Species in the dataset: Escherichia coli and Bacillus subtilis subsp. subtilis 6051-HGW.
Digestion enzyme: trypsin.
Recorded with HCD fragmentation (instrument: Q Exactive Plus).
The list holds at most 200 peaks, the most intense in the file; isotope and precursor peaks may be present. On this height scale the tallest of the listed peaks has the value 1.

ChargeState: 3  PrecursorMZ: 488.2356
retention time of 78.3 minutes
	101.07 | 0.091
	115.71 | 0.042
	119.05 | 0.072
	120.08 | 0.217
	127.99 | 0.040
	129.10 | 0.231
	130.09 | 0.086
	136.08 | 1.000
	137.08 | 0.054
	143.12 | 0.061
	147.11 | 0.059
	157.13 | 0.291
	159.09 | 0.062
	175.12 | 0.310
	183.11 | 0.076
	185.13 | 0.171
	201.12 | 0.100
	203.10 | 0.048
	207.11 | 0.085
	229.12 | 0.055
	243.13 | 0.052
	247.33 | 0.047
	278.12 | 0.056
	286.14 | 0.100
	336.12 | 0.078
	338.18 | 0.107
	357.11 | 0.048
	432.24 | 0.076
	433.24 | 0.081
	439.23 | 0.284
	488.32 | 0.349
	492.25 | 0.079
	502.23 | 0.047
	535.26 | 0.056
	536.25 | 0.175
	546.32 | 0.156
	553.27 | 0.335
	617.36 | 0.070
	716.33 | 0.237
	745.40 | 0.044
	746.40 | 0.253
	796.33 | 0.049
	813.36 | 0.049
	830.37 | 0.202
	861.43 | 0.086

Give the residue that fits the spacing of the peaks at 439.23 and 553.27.
gap=114.04; residue=asparagine (N); residue mass=114.04

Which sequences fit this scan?
1) LAYDGLNYNTYR	99%

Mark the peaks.
y(1) 175.12; y(2) 338.18; y(3) 439.23; y(4) 553.27; y(5) 716.33; y(6) 830.37; b(2) 185.13; y(4)-18 535.26; y(4)-17 536.25; b(5)-18 502.23; a(2) 157.13; internal-DGL 286.14; internal-YDG 336.12; immonium Y 136.08; immonium Y M+1 137.08

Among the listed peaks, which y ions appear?
y1, y2, y3, y4, y5 and y6.

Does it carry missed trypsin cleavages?
There are none.

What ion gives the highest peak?
At m/z 136.08: immonium Y, corresponding to the immonium ion of tyrosine.

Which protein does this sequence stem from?
Chaperone SurA (surA, P0ABZ8, Escherichia coli), residues 118 to 129.